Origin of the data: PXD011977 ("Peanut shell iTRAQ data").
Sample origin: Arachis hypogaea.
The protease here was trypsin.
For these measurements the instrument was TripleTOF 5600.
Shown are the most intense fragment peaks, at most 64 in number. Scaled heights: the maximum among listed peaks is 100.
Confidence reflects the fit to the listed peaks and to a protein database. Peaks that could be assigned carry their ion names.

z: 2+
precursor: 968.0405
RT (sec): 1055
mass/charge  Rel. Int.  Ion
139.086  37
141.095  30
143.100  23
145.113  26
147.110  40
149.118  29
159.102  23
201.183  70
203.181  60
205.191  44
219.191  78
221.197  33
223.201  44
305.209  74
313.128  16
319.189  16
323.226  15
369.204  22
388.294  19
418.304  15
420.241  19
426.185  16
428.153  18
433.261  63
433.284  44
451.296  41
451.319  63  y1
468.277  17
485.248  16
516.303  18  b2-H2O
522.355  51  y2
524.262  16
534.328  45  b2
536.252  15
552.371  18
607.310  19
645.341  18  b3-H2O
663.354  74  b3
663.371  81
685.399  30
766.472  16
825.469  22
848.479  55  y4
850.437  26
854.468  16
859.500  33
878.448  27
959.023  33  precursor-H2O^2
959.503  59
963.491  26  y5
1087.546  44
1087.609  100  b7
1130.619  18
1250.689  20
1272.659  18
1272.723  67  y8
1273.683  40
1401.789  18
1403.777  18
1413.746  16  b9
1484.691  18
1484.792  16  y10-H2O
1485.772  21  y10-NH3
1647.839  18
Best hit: [+304.2054]-QTEPVIDYYAK[+304.2054]
Estimated probability: 0.99
Not ruled out: none
Chemical formula: C75[13C]14H139N19[15N]2O26; Monoisotopic mass: 1934.0611 Da; Precursor error: +2.8 ppm; Share of listed intensity explained: 28%; Bonds covered: 6 of 10; Residues whose order the peaks leave open: Q1-T2, P4-I6